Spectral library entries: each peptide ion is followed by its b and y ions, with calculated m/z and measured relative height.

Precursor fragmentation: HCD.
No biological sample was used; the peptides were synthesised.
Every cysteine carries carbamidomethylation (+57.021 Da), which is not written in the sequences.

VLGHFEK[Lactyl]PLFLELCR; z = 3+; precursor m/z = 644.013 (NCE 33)
175.119(1000) (y(1))
213.160(142) (b(2))
442.237(389) (b(7)++)
490.764(187) (b(8)++)
683.351(399) (b(6))
883.467(930) (b(7))
1093.604(315) (b(9))

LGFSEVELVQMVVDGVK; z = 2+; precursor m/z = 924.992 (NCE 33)
147.113(234) (y(1))
171.113(192) (b(2))
246.181(44) (y(2))
303.203(556) (y(3))
318.181(161) (b(3))
405.213(107) (b(4))
418.230(515) (y(4))
517.298(574) (y(5))
534.256(154) (b(5))
544.313(15) (y(10)++)
616.366(362) (y(6))
633.324(80) (b(6))
747.407(454) (y(7))
762.367(166) (b(7))
875.451(751) (b(8))
875.466(751) (y(8))
974.519(880) (b(9))
974.534(880) (y(9))
1087.618(615) (y(10))
1102.578(44) (b(10))
1216.661(1000) (y(11))
1233.618(20) (b(11))
1315.729(500) (y(12))
1332.687(9) (b(12))
1444.772(169) (y(13))
1531.804(154) (y(14))
1735.894(16) (y(16))

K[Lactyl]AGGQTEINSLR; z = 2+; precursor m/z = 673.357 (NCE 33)
175.119(106) (y(1))
272.160(172) (b(2))
288.203(23) (y(2))
329.182(135) (b(3))
375.235(50) (y(3))
386.203(35) (b(4))
480.759(16) (y(8)++)
489.278(133) (y(4))
514.262(31) (b(5))
602.362(125) (y(5))
615.310(8) (b(6))
731.405(115) (y(6))
744.352(8) (b(7))
832.452(260) (y(7))
960.511(107) (y(8))
971.479(4) (b(9))
1017.532(155) (y(9))
1058.511(35) (b(10))
1074.554(1000) (y(10))
1145.591(386) (y(11))

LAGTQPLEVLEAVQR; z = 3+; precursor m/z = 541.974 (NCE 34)
175.119(326) (y(1))
185.128(140) (b(2))
242.150(118) (b(3))
303.178(162) (y(2))
343.198(52) (b(4))
358.208(43) (y(6)++)
402.246(234) (y(3))
471.256(356) (b(5))
472.264(62) (y(8)++)
473.283(654) (y(4))
568.309(135) (b(6))
602.326(1000) (y(5))
681.393(77) (b(7))
715.410(587) (y(6))
810.436(196) (b(8))
814.478(345) (y(7))
909.504(114) (b(9))
943.521(319) (y(8))
1056.605(41) (y(9))
1153.658(92) (y(10))

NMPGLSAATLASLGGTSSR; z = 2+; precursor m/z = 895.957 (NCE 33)
175.119(112) (y(1))
246.091(137) (b(2))
262.151(27) (y(2))
343.143(42) (b(3))
349.183(62) (y(3))
400.165(18) (b(4))
450.231(36) (y(4))
507.252(96) (y(5))
513.249(61) (b(5))
564.274(386) (y(6))
600.281(37) (b(6))
677.358(197) (y(7))
742.355(36) (b(8))
764.390(578) (y(8))
773.415(476) (y(17)++)
835.427(869) (y(9))
843.403(18) (b(9))
948.511(591) (y(10))
1049.559(912) (y(11))
1120.596(887) (y(12))
1191.633(644) (y(13))
1278.665(1000) (y(14))
1391.749(120) (y(15))
1448.770(212) (y(16))
1545.823(666) (y(17))

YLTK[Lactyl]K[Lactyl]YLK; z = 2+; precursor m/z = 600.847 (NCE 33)
147.113(206) (y(1))
260.197(85) (y(2))
277.155(183) (b(2))
378.202(22) (b(3))
412.250(17) (y(5)++)
423.260(149) (y(3))
462.774(65) (y(6)++)
519.316(22) (y(7)++)
578.318(21) (b(4))
623.376(283) (y(4))
778.435(66) (b(5))
823.492(227) (y(5))
924.540(1000) (y(6))
1037.624(194) (y(7))

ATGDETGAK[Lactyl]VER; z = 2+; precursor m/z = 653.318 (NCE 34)
173.092(266) (b(2))
175.119(174) (y(1))
230.114(20) (b(3))
304.162(161) (y(2))
345.140(105) (b(4))
366.206(13) (y(6)++)
403.230(210) (y(3))
416.730(39) (y(7)++)
452.206(2) (b(9)++)
474.183(34) (b(5))
481.251(5) (y(8)++)
567.275(4) (y(10)++)
575.231(12) (b(6))
603.346(244) (y(4))
617.799(14) (y(11)++)
632.252(12) (b(7))
674.383(197) (y(5))
703.289(5) (b(8))
731.405(1000) (y(6))
832.452(934) (y(7))
903.405(7) (b(9))
961.495(425) (y(8))
1076.522(216) (y(9))
1133.543(799) (y(10))
1234.591(27) (y(11))

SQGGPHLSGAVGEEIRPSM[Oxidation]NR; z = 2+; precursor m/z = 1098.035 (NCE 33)
175.119(562) (y(1))
289.162(440) (y(2))
564.253(756) (b(6))
620.282(382) (y(5))
677.337(1000) (b(7))
764.369(427) (b(8))
821.390(400) (b(9))
892.427(273) (b(10))
991.496(306) (b(11))
1048.517(793) (b(12))
1177.560(421) (b(13))
1306.602(606) (b(14))
1419.686(349) (b(15))
1575.787(654) (b(16))

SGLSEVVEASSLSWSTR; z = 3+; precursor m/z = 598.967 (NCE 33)
145.061(52) (b(2))
175.119(524) (y(1))
258.145(250) (b(3))
276.167(69) (y(2))
345.177(50) (b(4))
363.199(276) (y(3))
474.219(87) (b(5))
549.278(422) (y(4))
573.288(139) (b(6))
636.310(1000) (y(5))
672.356(103) (b(7))
749.394(241) (y(6))
801.399(158) (b(8))
836.426(230) (y(7))
872.436(83) (b(9))
923.458(357) (y(8))
959.468(52) (b(10))
994.495(170) (y(9))
1123.538(123) (y(10))
1222.606(69) (y(11))

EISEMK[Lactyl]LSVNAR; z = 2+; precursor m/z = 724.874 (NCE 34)
175.119(345) (y(1))
243.134(153) (b(2))
246.156(190) (y(2))
330.166(87) (b(3))
360.199(190) (y(3))
430.253(36) (y(7)++)
459.209(65) (b(4))
459.267(180) (y(4))
495.774(45) (y(8)++)
546.299(926) (y(5))
590.249(26) (b(5))
659.383(1000) (y(6))
790.365(15) (b(6))
859.500(789) (y(7))
990.540(651) (y(8))
1119.583(223) (y(9))
1206.615(888) (y(10))

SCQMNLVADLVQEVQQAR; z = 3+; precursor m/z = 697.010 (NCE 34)
175.119(311) (y(1))
246.156(103) (y(2))
248.070(89) (b(2))
374.215(177) (y(3))
376.129(132) (b(3))
502.273(338) (y(4))
507.169(68) (b(4))
601.342(394) (y(5))
621.212(132) (b(5))
730.384(479) (y(6))
734.296(403) (b(6))
833.364(105) (b(7))
858.443(1000) (y(7))
904.402(32) (b(8))
957.511(360) (y(8))
1019.428(156) (b(9))
1070.595(68) (y(9))
1132.513(61) (b(10))
1185.622(86) (y(10))
1256.659(128) (y(11))
1355.728(24) (y(12))